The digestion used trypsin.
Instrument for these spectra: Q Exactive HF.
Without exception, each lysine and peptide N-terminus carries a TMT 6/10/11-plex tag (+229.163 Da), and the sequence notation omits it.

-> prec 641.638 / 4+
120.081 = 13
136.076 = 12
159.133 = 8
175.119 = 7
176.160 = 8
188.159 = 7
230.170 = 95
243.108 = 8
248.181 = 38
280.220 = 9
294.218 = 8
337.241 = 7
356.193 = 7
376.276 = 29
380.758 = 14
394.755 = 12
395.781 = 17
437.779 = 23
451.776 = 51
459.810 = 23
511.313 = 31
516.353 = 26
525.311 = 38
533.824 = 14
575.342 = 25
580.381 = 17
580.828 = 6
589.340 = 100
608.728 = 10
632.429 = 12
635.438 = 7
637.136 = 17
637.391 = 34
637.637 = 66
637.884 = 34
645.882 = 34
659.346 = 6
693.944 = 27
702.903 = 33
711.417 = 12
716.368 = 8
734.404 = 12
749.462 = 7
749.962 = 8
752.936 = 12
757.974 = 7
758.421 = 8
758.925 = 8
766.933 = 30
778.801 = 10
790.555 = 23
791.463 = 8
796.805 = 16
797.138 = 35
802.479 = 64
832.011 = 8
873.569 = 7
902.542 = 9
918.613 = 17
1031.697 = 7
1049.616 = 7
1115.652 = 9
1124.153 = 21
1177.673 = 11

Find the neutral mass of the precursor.
2562.523 Da, i.e. (m/z − 1.00728) × 4.

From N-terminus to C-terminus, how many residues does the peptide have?
Peptide length = 14 residues.

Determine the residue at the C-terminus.
Lysine (K)

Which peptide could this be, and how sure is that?
KNSNFQLNQLQGKK - 0.99

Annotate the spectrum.
120.081 is immonium F; 230.170 is tag ion; 243.108 is int NQ; 294.218 is b1^2; 356.193 is int QLN; 376.276 is y1; 394.755 is b3^2; 395.781 is y3^2; 451.776 is b4^2; 459.810 is y4^2; 516.353 is y5^2; 525.311 is b5^2; 580.381 is y6^2; 580.828 is b6-NH3^2; 589.340 is b6^2; 637.136 is parent-H2O^4; 637.391 is parent-H2O^4 13C; 637.637 is parent-H2O^4 13C2; 637.884 is parent-H2O^4 13C3; 645.882 is b7^2; 693.944 is y8^2; 702.903 is b8^2; 749.462 is y9-NH3^2; 749.962 is y9-NH3^2 13C; 757.974 is y9^2; 758.421 is b9-NH3^2; 758.925 is b9-NH3^2 13C; 766.933 is b9^2; 790.555 is y3; 902.542 is b4; 918.613 is y4; 1031.697 is y5; 1049.616 is b5; 1177.673 is b6

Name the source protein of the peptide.
Serotransferrin (TF, P27425), residues 119 to 132; the same sequence is also encoded elsewhere (other genes: 1).

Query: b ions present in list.
b1, b3, b4, b5, b6, b7, b8 and b9.